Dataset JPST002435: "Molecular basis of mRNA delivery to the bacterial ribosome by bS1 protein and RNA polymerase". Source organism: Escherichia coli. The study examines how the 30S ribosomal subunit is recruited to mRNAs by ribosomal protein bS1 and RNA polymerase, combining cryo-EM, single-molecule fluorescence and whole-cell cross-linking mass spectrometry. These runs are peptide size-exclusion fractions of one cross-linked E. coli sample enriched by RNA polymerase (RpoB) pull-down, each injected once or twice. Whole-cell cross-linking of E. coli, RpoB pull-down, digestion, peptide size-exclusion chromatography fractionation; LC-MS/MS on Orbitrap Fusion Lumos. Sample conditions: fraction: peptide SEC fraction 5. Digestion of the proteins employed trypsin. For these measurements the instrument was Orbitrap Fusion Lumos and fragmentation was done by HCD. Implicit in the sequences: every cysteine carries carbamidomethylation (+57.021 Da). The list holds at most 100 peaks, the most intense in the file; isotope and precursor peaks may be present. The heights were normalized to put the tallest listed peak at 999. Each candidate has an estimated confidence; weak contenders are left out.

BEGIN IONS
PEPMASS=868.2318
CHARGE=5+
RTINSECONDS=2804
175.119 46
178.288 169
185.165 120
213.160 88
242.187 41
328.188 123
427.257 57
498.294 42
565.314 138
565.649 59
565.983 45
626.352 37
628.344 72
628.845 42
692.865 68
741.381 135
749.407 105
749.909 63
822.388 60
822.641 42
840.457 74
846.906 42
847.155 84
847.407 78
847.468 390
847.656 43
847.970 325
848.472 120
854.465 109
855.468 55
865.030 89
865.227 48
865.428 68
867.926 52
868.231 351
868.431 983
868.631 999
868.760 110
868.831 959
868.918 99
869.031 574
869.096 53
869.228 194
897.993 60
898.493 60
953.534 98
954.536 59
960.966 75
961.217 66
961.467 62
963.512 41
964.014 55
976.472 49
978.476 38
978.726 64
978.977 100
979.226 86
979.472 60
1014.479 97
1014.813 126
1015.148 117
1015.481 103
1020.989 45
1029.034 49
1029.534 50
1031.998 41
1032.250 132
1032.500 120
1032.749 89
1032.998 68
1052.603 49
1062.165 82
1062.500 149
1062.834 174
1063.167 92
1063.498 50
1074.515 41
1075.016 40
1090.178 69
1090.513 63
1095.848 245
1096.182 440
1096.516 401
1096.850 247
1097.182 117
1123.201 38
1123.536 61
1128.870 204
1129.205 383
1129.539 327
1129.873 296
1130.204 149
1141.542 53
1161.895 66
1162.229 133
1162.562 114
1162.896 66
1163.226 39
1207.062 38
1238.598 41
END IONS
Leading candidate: LVDVAQDLVVTE(+14.02)DDCGTHEGIMMTPVIEGGDVKE(+14.02)PLRDR
Estimated probability: 15%
Also possible: LVDVAQDLVVTEDDCGTHE(+14.02)GIMMTPVIEGGDVKE(+14.02)PLRDR (prob. 15%); LVDVAQDLVVTE(+14.02)DDCGTHEGIMMTPVIEGGDVKEPLR(+14.02)DR (prob. 5%); LVDVAQDLVVTEDDCGTHE(+14.02)GIMMTPVIEGGDVKEPLR(+14.02)DR (prob. 5%)
The site of the modification is ambiguous.
Measured neutral mass: 4336.123 Da
Fragment annotation for the first candidate: [(868.631, "parent^5+ 2nd isotope"), (868.431, "parent^5+ isotope"), (868.831, "parent^5+ 3rd isotope"), (1096.182, "y29^3+ isotope"), (1096.516, "y29^3+ 2nd isotope"), (847.468, "y15^2+"), (1129.205, "y30^3+ isotope"), (868.231, "parent^5+"), (1129.539, "y30^3+ 2nd isotope"), (847.970, "y15^2+ isotope"), (1129.873, "y30^3+ 3rd isotope"), (1096.850, "y29^3+ 3rd isotope"), (1095.848, "y29^3+"), (1128.870, "y30^3+"), (1062.834, "y28^3+ 2nd isotope"), (1062.500, "y28^3+ isotope"), (565.314, "y15^3+"), (741.381, "b7"), (1162.229, "y31^3+ isotope"), (1014.813, "y27^3+ isotope"), (328.188, "b3"), (848.472, "y15^2+ 2nd isotope"), (185.165, "a2"), (1015.148, "y27^3+ 2nd isotope"), (1162.562, "y31^3+ 2nd isotope"), (854.465, "b8"), (749.407, "y13^2+"), (1015.481, "y27^3+ 3rd isotope"), (953.534, "b9"), (1014.479, "y27^3+"), (1063.167, "y28^3+ 3rd isotope"), (213.160, "b2"), (1062.165, "y28^3+"), (628.344, "y11^2+"), (692.865, "y12^2+"), (1161.895, "y31^3+"), (1162.896, "y31^3+ 3rd isotope"), (749.909, "y13^2+ isotope"), (897.993, "y16^2+"), (898.493, "y16^2+ isotope"), (954.536, "b9 isotope"), (565.649, "y15^3+ isotope"), (427.257, "b4"), (855.468, "b8 isotope"), (964.014, "y17^2+ isotope"), (1029.534, "y18^2+ isotope"), (1029.034, "y18^2+"), (1052.603, "b10"), (175.119, "y1"), (565.983, "y15^3+ 2nd isotope"), (498.294, "b5"), (628.845, "y11^2+ isotope"), (963.512, "y17^2+"), (626.352, "b6")]